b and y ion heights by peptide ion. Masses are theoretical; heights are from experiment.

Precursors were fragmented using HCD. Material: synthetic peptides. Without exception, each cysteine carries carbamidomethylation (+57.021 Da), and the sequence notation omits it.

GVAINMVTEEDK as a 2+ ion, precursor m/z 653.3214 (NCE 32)
965.424 <999> = y8
228.134 <809> = b3
621.273 <549> = y5
720.341 <430> = y6
157.097 <380> = b2
851.382 <380> = y7
1149.546 <300> = y10
1078.509 <260> = y9
147.113 <140> = y1
520.225 <130> = y4
262.140 <120> = y2
391.182 <80> = y3
341.218 <60> = b4
539.758 <20> = y9^2
575.276 <20> = y10^2
586.302 <20> = b6

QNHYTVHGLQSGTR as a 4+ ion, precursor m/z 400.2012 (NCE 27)
420.220 <999> = y4
333.188 <658> = y3
525.759 <388> = b9^2
548.279 <282> = y5
469.217 <259> = b8^2
718.384 <259> = y7
276.167 <247> = y2
175.119 <212> = y1
428.225 <165> = y8^2
609.815 <82> = y11^2
210.614 <59> = y4^2
440.707 <59> = b7^2
661.363 <59> = y6
452.565 <47> = y12^3
350.842 <35> = b9^3
477.759 <35> = y9^2
490.580 <35> = y13^3
589.789 <35> = b10^2
855.443 <35> = y8
167.098 <24> = y3^2
743.347 <24> = b6
138.587 <12> = y2^2
313.147 <12> = b8^3

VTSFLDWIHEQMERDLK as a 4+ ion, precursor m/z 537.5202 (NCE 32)
856.925 <999> = y13^2
800.383 <937> = y12^2
593.288 <385> = y9^2
742.869 <385> = y11^2
260.197 <375> = y2
201.123 <333> = b2
930.459 <312> = y14^2
649.830 <187> = y10^2
1185.568 <125> = y9
1048.509 <114> = y8
147.113 <104> = y1
571.619 <83> = y13^3
919.467 <83> = y7
973.975 <73> = y15^2
620.642 <62> = y14^3
531.325 <42> = y4
495.582 <31> = y11^3
524.758 <31> = y8^2
533.924 <31> = y12^3
649.652 <31> = y15^3
660.367 <31> = y5
849.414 <31> = b7
395.861 <21> = y9^3
396.208 <21> = y6^2
663.335 <21> = b6
678.833 <21> = b11^2
460.237 <10> = y7^2